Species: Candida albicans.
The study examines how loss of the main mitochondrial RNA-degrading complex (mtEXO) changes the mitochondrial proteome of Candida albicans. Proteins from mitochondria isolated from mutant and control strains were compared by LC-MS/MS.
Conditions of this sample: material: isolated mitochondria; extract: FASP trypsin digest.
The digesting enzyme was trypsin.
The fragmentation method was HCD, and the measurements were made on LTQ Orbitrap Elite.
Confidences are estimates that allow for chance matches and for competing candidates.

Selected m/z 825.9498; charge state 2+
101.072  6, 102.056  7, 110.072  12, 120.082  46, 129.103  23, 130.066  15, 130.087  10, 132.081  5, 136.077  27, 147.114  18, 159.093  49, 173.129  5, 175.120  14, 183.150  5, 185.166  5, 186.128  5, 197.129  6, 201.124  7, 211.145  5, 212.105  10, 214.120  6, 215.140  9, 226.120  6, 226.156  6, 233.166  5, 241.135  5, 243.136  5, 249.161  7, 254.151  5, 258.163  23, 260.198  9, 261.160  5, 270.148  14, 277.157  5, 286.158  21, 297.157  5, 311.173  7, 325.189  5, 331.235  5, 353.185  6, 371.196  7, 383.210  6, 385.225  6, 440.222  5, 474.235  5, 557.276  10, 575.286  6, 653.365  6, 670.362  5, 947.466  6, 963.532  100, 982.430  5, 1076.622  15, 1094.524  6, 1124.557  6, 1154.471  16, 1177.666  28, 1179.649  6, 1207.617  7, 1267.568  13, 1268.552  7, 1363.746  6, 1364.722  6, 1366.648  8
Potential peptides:
  SSLWTIPNVLTYTR (prob. 90%)
Modified residues: none
Theoretical neutral mass: 1649.8777 Da
Precursor error: +4.4 ppm
Matched intensity: 41%
Bond coverage: 6 of 13
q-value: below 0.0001
Taxon: Candida albicans
Measured neutral mass: 1649.885 Da
Assigned peaks: 175.120: y(1), 653.365: y(5), 963.532: y(8), 1076.622: y(9), 1177.666: y(10), 1363.746: y(11), 474.235: b(4), 575.286: b(5), 270.148: b(3)-H2O, 557.276: b(5)-H2O, 670.362: b(6)-H2O, 311.173: PNV internal, 325.189: IPN internal, 136.077: immonium Y, 159.093: immonium W